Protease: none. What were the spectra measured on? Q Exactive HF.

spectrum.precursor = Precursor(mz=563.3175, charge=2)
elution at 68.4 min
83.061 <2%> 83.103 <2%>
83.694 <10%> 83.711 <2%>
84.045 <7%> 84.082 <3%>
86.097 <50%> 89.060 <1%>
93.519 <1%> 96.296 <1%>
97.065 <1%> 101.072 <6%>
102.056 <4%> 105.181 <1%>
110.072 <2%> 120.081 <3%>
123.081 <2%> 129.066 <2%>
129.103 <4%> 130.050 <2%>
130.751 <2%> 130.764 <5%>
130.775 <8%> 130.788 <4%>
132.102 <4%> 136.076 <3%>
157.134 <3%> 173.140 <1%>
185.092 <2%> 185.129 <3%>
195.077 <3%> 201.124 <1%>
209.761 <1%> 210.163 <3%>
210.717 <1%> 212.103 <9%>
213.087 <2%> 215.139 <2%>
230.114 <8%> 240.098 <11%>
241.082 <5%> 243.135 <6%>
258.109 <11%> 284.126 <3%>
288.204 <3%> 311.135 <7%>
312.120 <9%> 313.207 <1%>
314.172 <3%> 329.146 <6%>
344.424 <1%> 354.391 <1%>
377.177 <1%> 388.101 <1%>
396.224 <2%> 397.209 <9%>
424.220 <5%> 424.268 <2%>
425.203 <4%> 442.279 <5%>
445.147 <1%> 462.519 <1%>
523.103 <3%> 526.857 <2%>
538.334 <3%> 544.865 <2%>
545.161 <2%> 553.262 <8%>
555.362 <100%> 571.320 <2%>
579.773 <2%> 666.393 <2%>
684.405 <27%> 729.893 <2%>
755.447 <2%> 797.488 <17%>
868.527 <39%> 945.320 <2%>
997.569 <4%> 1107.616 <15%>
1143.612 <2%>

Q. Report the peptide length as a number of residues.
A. Number of residues: 10.

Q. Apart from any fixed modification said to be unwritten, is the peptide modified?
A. No, none to report.

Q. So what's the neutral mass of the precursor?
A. Computed: 1124.620 Da. Method: (m/z − 1.00728) × 2.

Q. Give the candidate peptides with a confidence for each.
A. QEALEPAVRL (99%)

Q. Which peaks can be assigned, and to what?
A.
Imm-E-H2O 84.045
Imm-L/I 86.097
a_1 101.072
Imm-E 102.056
y_1 132.102
int. AL-CO 157.134
int. AL 185.129
int. LE-CO 215.139
a_2 230.114
b_2-H2O 240.098
b_2-NH3 241.082
int. LE 243.135
b_2 258.109
y_2 288.204
b_3-H2O 311.135
b_3-NH3 312.120
int. EAL 314.172
b_3 329.146
int. EPAV 397.209
b_4-H2O 424.220
int. PAVR 424.268
b_4-NH3 425.203
y_5-NH3 538.334
b_5-H2O 553.262
y_5 555.362
y_6-H2O 666.393
y_6 684.405
y_7 797.488
y_8 868.527
y_9 997.569

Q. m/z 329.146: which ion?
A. m/z 329.146 corresponds to b_3, i.e. the first 3 residues (QEA), charge 1+.

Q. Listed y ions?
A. y1, y2, y5, y6, y7, y8 and y9.